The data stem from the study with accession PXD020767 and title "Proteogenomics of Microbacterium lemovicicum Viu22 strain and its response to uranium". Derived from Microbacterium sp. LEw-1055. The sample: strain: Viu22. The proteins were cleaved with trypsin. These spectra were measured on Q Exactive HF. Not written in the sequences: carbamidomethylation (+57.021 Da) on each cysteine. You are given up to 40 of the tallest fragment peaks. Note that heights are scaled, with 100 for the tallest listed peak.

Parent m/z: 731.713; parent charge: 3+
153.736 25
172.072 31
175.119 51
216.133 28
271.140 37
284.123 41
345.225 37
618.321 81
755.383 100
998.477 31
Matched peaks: 175.119 = y1, 345.225 = y3, 618.321 = y6, 755.383 = y7, 998.477 = y9, 216.133 = b2, 172.072 = GN internal, 271.140 = GNV internal, 284.123 = PAD internal
Candidate sequences:
1. SKGNVVTPADILDQHGTDAVR | 90%
Molecular formula: C92H153N29O33
Share of listed intensity explained: 95%
Backbone bonds with an ion: 6 of 20
Neutral mass: 2192.117 Da